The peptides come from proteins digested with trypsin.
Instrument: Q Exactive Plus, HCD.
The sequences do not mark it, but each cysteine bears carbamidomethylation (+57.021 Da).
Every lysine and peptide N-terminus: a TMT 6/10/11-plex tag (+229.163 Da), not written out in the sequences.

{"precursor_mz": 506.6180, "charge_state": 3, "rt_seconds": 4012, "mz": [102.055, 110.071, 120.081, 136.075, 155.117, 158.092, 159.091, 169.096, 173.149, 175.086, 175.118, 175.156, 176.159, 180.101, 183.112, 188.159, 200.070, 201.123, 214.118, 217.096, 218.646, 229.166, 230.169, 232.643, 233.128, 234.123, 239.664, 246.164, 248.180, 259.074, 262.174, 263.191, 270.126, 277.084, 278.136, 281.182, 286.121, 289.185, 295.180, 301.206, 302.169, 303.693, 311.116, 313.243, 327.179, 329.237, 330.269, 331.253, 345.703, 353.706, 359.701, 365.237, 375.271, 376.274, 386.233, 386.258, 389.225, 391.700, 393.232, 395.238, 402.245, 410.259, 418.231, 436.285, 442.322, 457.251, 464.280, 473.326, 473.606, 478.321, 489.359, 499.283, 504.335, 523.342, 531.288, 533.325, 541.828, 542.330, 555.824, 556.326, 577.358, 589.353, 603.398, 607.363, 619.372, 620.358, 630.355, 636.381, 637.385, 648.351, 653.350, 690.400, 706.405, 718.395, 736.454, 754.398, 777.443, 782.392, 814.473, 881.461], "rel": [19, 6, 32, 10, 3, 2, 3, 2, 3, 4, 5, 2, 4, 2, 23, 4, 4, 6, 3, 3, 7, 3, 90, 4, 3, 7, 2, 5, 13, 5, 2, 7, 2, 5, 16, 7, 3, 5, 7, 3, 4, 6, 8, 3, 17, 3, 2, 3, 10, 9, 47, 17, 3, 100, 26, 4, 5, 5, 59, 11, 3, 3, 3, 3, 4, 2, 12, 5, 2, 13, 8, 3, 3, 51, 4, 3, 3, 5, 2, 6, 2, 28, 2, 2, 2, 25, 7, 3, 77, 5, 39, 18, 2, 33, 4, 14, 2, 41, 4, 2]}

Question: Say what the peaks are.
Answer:
* 376.274 = y1
* 523.342 = y2
* 262.174 = y2(2+)
* 637.385 = y3
* 736.454 = y4
* 393.232 = b1
* 653.350 = b3
* 782.392 = b4
* 881.461 = b5
* 619.372 = y3-H2O
* 620.358 = y3-NH3
* 589.353 = b3-CH4SO
* 718.395 = b4-CH4SO
* 365.237 = a1
* 478.321 = a2
* 754.398 = a4
* 214.118 = internal VN
* 259.074 = internal M[Oxidation]E-H2O
* 277.084 = internal M[Oxidation]E
* 102.055 = immonium E
* 120.081 = immonium F
* 136.075 = immonium Y
* 230.169 = tag ion

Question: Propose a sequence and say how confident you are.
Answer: YLM[Oxidation]EVNFK
Match confidence: very strong

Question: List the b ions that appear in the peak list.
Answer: b1, b3, b4 and b5.

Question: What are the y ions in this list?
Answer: y1, y2, y3 and y4.

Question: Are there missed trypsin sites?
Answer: No.